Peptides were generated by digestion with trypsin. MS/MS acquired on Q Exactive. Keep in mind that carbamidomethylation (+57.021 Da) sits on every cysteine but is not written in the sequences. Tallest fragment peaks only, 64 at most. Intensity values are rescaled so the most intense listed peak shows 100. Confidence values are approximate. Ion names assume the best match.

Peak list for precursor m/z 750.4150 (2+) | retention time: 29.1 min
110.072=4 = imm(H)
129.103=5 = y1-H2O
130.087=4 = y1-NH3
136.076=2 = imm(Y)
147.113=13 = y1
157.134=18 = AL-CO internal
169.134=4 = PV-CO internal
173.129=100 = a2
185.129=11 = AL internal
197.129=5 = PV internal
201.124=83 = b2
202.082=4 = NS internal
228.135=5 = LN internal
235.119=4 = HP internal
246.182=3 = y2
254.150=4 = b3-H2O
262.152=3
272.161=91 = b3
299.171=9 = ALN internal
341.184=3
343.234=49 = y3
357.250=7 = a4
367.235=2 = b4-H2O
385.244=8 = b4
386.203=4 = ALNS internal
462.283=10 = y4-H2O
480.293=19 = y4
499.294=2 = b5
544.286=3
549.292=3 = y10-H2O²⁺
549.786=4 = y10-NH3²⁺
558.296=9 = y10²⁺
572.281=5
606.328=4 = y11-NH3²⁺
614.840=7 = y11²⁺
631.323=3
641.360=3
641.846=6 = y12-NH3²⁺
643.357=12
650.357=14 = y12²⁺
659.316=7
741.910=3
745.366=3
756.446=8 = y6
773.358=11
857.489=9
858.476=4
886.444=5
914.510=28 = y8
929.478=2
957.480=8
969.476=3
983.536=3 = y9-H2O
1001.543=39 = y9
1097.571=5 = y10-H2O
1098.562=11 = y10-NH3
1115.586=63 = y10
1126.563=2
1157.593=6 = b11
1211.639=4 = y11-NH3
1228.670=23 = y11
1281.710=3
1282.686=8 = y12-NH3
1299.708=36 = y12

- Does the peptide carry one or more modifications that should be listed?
  Nope.

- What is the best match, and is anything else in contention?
  TVALNSGTLYHPVK
Confidence in the match: 0.99

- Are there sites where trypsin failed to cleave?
  No.